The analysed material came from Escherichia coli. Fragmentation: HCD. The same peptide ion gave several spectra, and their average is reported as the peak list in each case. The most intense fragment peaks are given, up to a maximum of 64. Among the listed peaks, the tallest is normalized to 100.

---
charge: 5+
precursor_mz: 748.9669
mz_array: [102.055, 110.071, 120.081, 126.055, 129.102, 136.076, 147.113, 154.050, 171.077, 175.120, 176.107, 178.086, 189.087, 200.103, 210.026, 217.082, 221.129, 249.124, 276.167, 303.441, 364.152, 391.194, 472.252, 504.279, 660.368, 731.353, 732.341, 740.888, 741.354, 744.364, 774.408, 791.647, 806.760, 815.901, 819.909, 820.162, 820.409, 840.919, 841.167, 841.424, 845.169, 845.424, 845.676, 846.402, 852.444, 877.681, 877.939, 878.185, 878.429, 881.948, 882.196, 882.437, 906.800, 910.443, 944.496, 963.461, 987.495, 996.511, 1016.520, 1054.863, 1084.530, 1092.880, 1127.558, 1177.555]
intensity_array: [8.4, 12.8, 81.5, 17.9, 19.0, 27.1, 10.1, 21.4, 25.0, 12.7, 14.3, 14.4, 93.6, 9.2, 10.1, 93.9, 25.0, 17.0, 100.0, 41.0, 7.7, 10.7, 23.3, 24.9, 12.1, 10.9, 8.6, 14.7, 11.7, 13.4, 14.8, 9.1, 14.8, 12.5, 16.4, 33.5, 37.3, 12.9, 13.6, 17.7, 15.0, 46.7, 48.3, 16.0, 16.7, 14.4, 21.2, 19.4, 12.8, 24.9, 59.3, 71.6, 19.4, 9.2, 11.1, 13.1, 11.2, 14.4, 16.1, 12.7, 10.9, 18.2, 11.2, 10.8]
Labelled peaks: y2 = 276.167 | b2 = 217.082 | a2 = 189.087 | immonium F = 120.081 | immonium Y = 136.076 | int FT-CO = 221.129 | y4 = 504.279 | y25+++ = 906.800 | y30+++ = 1092.880 | int FT = 249.124 | y24+++ = 852.444 | y28+++ = 1016.520 | y23+++ = 806.760 | y7 = 774.408 | y19++ = 996.511 | immonium H = 110.071 | y29+++ = 1054.863 | y1 = 175.120 | y6 = 660.368 | y26+++ = 944.496 | y3 = 391.194 | immonium E = 102.055 | b3 = 364.152
Peptide call: SEFTNDSELYHGNRVPFVPRYGAGSSVNGVIDTR
Certainty: 0.99
Modified residues: none; Calculated mass: 3739.7979 Da; Explained intensity: 44%; Cleavages seen: 16 of 33; Order not shown by the fragments: S1-E2, S7-E8, G12-V15, P16-V27, G29-V30